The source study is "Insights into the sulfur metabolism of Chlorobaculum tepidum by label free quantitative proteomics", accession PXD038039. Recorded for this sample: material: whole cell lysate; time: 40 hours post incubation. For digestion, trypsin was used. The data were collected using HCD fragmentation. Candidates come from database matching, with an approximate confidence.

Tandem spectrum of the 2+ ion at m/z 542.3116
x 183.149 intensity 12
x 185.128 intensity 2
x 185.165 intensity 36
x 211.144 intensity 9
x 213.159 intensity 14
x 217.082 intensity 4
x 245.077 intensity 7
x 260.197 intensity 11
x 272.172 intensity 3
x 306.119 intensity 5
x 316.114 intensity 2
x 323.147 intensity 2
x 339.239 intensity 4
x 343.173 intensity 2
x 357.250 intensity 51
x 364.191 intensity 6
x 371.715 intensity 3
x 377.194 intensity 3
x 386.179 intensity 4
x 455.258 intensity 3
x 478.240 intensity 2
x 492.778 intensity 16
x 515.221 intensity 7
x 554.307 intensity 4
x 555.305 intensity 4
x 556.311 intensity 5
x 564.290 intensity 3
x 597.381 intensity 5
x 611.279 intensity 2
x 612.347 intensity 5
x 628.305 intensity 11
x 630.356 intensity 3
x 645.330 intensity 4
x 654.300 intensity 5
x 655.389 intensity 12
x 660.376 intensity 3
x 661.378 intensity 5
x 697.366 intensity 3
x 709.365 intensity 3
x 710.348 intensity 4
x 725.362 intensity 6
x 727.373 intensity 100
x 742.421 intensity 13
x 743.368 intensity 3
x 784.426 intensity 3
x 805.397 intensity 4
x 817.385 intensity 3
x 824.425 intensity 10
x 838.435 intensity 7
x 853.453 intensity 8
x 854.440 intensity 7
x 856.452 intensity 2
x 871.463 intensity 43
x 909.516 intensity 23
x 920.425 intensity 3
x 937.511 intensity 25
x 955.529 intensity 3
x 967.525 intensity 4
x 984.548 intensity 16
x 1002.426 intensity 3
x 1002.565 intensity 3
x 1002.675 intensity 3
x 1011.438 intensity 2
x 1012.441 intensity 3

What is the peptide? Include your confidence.
VLENRDPLK (99%)

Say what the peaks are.
727.373 b6
357.250 y3
871.463 y7
185.165 a2
937.511 b8
909.516 a8
984.548 y8
492.778 y8^2
213.159 b2
742.421 y6
183.149 int(PL-28)
260.197 y2
824.425 b7
211.144 int(PL)
853.453 y7-18
854.440 y7-17
515.221 int(ENRD)
364.191 b6^2
612.347 b5
710.348 b6-17
386.179 int(NRD)
967.525 y8-17
339.239 y3-18
709.365 b6-18
371.715 y6^2